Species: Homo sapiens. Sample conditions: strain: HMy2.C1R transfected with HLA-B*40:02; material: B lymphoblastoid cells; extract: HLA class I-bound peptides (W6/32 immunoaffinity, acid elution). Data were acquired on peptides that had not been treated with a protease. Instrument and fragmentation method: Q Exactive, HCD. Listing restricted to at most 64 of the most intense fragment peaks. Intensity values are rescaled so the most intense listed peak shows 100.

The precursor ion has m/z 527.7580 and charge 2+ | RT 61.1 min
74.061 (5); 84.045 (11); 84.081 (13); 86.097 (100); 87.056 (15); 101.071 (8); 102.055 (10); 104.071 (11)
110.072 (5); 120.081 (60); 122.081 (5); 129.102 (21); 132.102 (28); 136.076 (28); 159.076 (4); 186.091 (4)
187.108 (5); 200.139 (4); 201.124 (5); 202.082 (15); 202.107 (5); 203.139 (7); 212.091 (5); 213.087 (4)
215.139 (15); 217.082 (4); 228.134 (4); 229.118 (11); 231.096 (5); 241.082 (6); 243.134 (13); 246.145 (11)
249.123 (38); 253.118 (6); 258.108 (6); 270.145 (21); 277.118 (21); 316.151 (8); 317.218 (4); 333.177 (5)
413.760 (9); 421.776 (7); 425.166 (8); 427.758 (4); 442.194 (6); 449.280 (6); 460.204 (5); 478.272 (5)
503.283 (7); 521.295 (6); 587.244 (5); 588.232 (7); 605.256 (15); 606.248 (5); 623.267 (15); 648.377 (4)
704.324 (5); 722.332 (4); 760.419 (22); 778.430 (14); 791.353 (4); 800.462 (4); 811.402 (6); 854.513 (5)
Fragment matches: 132.102 is y1 | 246.145 is y2 | 333.177 is y3 | 258.108 is b2 | 460.204 is b4 | 623.267 is b5 | 722.332 is b6 | 228.134 is y2-H2O | 229.118 is y2-NH3 | 316.151 is y3-NH3 | 241.082 is b2-NH3 | 442.194 is b4-H2O | 605.256 is b5-H2O | 704.324 is b6-H2O | 791.353 is b7-H2O | 101.071 is a1 | 74.061 is immonium T | 84.045 is immonium E-H2O | 86.097 is immonium L/I | 87.056 is immonium N | 102.055 is immonium E | 136.076 is immonium Y
Best candidate: QETTYVSNL (99%)
Mods: none
Elemental formula: C45H71N11O18
Theoretical neutral mass: 1053.4979 Da
Precursor mass error: +3.4 ppm
Backbone bonds with an ion: 6 of 8
Protein match: GPN-loop GTPase 1 (GPN1, Q9HCN4)